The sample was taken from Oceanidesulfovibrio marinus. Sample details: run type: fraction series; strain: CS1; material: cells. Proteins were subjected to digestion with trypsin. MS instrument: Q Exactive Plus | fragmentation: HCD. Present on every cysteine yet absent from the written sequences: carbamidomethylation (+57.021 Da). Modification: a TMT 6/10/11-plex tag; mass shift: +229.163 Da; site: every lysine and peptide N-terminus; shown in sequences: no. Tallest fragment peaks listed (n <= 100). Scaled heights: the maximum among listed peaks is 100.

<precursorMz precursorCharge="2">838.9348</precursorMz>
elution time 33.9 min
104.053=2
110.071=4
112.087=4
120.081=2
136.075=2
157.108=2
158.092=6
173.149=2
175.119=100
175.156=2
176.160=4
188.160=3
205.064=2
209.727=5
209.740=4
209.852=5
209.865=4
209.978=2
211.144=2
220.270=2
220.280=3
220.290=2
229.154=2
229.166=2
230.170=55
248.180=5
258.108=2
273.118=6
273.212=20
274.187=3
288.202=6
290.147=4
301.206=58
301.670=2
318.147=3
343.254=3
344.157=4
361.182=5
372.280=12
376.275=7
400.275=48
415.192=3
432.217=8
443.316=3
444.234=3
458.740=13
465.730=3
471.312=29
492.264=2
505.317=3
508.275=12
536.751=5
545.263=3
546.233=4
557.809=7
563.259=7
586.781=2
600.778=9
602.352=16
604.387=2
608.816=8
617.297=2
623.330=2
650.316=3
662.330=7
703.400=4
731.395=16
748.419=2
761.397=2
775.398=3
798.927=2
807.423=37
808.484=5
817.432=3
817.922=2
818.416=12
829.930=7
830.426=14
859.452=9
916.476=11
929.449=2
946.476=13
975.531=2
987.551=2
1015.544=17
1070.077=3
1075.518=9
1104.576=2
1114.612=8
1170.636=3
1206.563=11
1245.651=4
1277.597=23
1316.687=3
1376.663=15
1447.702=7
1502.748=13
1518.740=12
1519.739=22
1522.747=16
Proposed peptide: AVAMEQGVVMAADR
Match confidence: almost certain, 99%
Modified residues: only the fixed ones
Monoisotopic mass: 1675.8589 Da
Cleavages seen: 13 of 13
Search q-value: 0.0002
From protein: CDP-diacylglycerol--glycerol-3-phosphate 3-phosphatidyltransferase (pgsA, A0A6P1ZJZ5)
Residues: 113-126
Organism: Oceanidesulfovibrio marinus
Neutral mass: 1675.855 Da
Order not shown by the fragments: none
Matched peaks:
175.119 y1
301.206 b1
230.170 whole tag
400.275 b2
471.312 b3
1277.597 y12
273.212 a1
1015.544 b8
602.352 b4
731.395 b5
1376.663 y13
830.426 p-17^2
946.476 y9
1502.748 b13
818.416 y8
372.280 a2
916.476 b7
1206.563 y11
1075.518 y10
859.452 b6
1114.612 b9
432.217 y4
563.259 y5
829.930 p-18^2
662.330 y6
273.118 y2-17
158.092 y1-17
361.182 y3
112.087 imm(R-17)
344.157 y3-17
1245.651 b10
546.233 y5-17
290.147 y2
703.400 a5
415.192 y4-17
443.316 a3
1316.687 b11
157.108 y1-18
929.449 y9-17
761.397 y7
258.108 internal EQ
104.053 imm(M)
987.551 a8